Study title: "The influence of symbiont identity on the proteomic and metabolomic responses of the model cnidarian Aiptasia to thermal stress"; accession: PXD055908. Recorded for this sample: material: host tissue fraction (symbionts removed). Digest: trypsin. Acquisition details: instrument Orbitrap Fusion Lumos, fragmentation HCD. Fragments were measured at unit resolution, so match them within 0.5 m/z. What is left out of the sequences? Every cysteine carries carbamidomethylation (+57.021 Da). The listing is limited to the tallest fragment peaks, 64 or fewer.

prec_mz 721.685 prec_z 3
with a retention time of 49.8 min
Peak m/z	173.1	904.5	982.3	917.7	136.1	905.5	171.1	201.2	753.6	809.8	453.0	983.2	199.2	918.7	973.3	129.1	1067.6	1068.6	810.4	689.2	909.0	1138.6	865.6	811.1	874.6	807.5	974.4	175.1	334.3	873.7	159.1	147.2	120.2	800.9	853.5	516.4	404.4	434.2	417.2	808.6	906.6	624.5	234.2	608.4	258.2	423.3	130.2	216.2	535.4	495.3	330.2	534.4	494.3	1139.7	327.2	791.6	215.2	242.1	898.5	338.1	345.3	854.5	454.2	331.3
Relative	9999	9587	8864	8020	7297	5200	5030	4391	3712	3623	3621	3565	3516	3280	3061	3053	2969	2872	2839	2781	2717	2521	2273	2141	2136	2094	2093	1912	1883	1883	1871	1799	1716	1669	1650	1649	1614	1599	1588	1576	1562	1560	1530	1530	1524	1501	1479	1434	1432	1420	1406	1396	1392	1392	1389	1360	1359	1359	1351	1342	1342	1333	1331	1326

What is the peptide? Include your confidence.
1) SLESQLEEAEERAEKAESK (near certain, 99%)

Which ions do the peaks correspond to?
- y1, 147.2
- y2, 234.2
- y4, 434.2
- y11^2, 624.5
- y12^2, 689.2
- y13^2, 753.6
- y14^2, 809.8
- y16^2, 917.7
- y17^2, 982.3
- b2, 201.2
- b3, 330.2
- b4, 417.2
- b9^2, 494.3
- b15^2, 865.6
- y1-18, 129.1
- y2-18, 216.2
- y3-18, 345.3
- a2, 173.1